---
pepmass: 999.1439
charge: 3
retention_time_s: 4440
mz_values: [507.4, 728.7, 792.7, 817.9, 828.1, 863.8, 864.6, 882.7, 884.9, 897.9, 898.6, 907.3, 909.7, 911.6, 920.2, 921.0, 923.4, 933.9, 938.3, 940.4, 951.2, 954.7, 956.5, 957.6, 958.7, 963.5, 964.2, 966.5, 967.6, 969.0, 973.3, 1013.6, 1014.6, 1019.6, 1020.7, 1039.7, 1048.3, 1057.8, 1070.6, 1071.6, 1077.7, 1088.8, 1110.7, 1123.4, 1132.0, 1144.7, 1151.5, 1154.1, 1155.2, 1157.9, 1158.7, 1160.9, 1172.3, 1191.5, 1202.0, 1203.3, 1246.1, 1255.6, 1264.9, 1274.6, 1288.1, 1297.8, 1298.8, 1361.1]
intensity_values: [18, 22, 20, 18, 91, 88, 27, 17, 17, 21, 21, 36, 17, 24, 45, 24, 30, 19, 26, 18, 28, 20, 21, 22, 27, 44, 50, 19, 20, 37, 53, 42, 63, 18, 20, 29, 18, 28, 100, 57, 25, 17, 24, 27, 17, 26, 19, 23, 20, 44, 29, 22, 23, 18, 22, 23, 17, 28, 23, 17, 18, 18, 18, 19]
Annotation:
507.4 y11^2+
863.8 b16^2+
898.6 y10-H2O
920.2 b17^2+
938.3 b8-H2O
956.5 b8
963.5 b18^2+
964.2 y21^2+
1013.6 y11
1020.7 y22^2+
1070.6 y12
1071.6 y12 M+1
1157.9 y13
1158.7 y13 M+1
Matches:
1. M[+15.9949]TTFQDSELSGELQAALSGPAEAGAAAVEK, 60%
2. none of these, 40%
Neutral mass: 2994.410 Da

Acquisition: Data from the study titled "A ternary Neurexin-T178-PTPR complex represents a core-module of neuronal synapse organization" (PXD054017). Organisms in this study: Mus musculus and Rattus norvegicus. Sample details: material: brain membrane fraction; treatment: affinity purification with anti-RTN4R; method: Orbitrap Elite, CID top10. Peptides were generated by digestion with trypsin. MS2 resolution: low (0.5 m/z tolerance).